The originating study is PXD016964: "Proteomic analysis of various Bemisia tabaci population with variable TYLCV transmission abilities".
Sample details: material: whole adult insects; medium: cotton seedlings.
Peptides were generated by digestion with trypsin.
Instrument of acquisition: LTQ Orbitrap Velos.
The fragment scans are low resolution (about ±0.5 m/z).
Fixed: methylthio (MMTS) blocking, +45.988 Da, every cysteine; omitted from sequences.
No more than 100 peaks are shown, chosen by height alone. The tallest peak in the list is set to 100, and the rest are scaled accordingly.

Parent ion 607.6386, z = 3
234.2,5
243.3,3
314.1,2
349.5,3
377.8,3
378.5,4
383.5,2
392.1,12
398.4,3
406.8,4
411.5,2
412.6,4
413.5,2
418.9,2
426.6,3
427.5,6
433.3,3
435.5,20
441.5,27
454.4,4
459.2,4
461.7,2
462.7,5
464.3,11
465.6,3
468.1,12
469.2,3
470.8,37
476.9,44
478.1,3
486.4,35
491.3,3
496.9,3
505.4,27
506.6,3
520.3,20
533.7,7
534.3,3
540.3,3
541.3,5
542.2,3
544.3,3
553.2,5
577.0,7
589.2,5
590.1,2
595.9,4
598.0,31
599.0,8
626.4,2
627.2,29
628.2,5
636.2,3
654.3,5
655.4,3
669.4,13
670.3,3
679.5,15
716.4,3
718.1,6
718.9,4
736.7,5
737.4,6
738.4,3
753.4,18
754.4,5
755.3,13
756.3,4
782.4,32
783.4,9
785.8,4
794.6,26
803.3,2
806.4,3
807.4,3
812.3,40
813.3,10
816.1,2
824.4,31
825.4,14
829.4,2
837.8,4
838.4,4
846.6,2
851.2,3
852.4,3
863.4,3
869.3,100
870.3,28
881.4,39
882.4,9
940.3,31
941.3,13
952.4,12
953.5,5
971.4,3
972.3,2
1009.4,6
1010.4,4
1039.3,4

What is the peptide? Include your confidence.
{"KSPNLEIVAGGQYDDSK": "very strong"}

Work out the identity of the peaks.
ion	m/z
y4	464.3
y5 +Y	627.2
y6 +Q	755.3
y7 +G	812.3
y8 +G	869.3
y8++	435.5
y9 +A	940.3
y9++	470.8
y10++ +V	520.3
y15++	803.3
b5	540.3
b6 +E	669.4
b7 +I	782.4
b8 +V	881.4
b8++	441.5
b9 +A	952.4
b9++	476.9
b10 +G	1009.4
b10++	505.4
b12++ +GQ	598.0
b13++ +Y	679.5
b15++ or y15-H2O++	794.6
y5 isotope	628.2
y6 isotope	756.3
b7 isotope	783.4
y7 isotope	813.3
y8 isotope	870.3
b8 isotope	882.4
y9 isotope	941.3
b9 isotope	953.5
b10 isotope	1010.4